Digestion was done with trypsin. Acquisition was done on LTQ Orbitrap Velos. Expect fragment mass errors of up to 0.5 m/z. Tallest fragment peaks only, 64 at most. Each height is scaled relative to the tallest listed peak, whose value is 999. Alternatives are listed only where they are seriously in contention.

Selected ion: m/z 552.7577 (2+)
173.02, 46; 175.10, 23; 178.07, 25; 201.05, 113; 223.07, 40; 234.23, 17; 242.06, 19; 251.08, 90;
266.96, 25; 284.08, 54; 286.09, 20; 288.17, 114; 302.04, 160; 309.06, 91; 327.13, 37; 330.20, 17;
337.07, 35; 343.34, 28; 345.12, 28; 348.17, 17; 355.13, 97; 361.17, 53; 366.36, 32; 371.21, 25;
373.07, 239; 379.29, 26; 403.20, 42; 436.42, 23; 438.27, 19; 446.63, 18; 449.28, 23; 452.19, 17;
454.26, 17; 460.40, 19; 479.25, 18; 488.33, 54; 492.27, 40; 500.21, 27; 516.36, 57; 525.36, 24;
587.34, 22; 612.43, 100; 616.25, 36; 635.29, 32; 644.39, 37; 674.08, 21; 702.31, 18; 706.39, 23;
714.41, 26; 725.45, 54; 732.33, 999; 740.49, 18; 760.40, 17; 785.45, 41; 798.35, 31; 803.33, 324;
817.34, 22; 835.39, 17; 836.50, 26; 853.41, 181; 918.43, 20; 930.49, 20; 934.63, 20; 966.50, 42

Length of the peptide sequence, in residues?
The peptide has 10 residues.

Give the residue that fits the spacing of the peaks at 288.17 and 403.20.
The spacing of 115.03 matches aspartate (D), whose residue mass is 115.03.

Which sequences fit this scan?
DGEAPTMDLR (0.99)

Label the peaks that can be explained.
173.02 is b2 | 175.10 is y1 | 284.08 is b3-H2O | 288.17 is y2 | 302.04 is b3 | 309.06 is y5-H2O 2+ | 345.12 is a4 | 355.13 is b4-H2O | 373.07 is b4 | 403.20 is y3 | 635.29 is y5 | 714.41 is y6-H2O | 732.33 is y6 | 785.45 is y7-H2O | 803.33 is y7 | 817.34 is b8 | 930.49 is b9

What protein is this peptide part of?
Endoplasmin homolog (LPG3, Q8T7E0), residues 86 to 95; number of other genes with the same peptide: 2.